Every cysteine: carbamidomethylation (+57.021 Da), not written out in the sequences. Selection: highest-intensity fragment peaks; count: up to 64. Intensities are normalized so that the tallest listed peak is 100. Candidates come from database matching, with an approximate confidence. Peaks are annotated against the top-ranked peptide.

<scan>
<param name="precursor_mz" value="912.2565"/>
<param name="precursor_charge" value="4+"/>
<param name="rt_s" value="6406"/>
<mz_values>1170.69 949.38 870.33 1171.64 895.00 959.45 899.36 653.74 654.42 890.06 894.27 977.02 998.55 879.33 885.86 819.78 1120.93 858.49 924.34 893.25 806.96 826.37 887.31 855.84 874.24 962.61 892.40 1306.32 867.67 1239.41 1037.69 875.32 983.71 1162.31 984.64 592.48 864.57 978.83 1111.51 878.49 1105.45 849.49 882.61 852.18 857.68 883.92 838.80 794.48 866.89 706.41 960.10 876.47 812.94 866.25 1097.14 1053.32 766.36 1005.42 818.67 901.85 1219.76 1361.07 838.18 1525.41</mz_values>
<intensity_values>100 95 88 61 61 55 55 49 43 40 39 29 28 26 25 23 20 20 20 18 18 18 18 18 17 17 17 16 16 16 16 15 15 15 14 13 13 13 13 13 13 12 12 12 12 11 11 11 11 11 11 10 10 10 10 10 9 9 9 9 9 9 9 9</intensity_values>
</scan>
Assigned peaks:
653.74 y12^2+
998.55 y18^2+
826.37 b18^2+
890.06 b19^2+
1170.69 b24^2+
Hits:
1. AGTATGRIVAVIGAVVDVQFDEGLPPILNALEVQGR (60%)
Measured neutral mass: 3644.997 Da

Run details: The digesting enzyme was trypsin. Fragmentation mode: CID. Fragment masses are of low resolution, good to about 0.5 m/z.